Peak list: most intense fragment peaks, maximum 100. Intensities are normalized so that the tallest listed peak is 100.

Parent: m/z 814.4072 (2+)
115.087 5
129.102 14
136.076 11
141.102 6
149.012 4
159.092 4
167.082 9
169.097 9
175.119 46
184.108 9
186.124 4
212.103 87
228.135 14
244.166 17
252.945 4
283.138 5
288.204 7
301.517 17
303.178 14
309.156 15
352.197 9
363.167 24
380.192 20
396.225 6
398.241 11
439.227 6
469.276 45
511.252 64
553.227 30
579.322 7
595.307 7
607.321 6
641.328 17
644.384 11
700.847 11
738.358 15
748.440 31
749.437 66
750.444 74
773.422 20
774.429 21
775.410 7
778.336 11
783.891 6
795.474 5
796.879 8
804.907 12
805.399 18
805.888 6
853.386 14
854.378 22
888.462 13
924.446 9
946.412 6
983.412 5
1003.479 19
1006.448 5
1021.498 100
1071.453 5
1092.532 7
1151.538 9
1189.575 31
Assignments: 244.166 [y2 +PK], 469.276 [y5 +GPA], 641.328 [y7 +GN(deam)], 924.446 [y10 +PAD], 1021.498 [y11 +P], 511.252 [y11^2+], 1092.532 [y12 +A], 1189.575 [y13 +P], 595.307 [y13^2+], 700.847 [y15^2+ +PN], 228.135 [b3 +AGV], 439.227 [b5 +PN], 607.321 [b7 +PA], 129.102 [y1-18], 1003.479 [y11-18], 579.322 [a7], 805.399 [parent-18^2+], 805.888 [parent-17^2+], 283.138 [internal NPA], 309.156 [internal PNP], 380.192 [internal PNPA], 553.227 [internal PPADGN(deam)]
Best candidate: AGVPNPAPPADGN(deam)GPAPK - good, 90%
Elemental formula: C71H110N20O24
Theoretical neutral mass: 1626.8002 Da
Share of listed intensity explained: 42%
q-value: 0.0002
Observed mass: 1626.800 Da

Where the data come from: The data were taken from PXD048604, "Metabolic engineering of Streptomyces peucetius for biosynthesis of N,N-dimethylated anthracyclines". This one is from Streptomyces peucetius subsp. caesius. Digest: trypsin. Instrument: Q Exactive HF (fragmentation by HCD).